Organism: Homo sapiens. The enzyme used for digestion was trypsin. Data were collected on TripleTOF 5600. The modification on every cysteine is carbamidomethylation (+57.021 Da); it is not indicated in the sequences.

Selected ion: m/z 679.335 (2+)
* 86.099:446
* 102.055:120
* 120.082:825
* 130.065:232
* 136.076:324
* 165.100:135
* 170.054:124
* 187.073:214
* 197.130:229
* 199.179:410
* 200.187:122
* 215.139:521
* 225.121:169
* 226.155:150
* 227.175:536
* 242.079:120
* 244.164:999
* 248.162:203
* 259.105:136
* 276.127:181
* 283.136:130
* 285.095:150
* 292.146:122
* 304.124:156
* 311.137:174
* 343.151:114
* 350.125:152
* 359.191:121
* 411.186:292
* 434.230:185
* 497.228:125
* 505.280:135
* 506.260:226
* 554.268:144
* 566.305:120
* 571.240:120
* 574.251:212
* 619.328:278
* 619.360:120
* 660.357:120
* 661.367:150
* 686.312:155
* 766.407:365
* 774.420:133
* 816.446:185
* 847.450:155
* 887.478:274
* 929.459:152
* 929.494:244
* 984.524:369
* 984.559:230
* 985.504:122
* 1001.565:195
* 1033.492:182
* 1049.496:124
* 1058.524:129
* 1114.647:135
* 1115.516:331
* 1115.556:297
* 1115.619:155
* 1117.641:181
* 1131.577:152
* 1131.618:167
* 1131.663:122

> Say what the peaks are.
244.16 [y_2]; 120.08 [F immonium]; 215.14 [a_2]; 86.10 [L/I immonium]; 766.41 [y_6]; 136.08 [Y immonium]; 1115.56 [y_9]; 411.19 [b_4-H2O]; 506.26 [y_4]; 574.25 [b_5-H2O]; 225.12 [b_2-H2O]; 929.46 [y_7]; 226.16 [y_2-H2O]; 1058.52 [y_8]; 359.19 [y_3]; 102.06 [a_1]

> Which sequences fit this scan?
ELGEYFLFDPK, near certain, 99%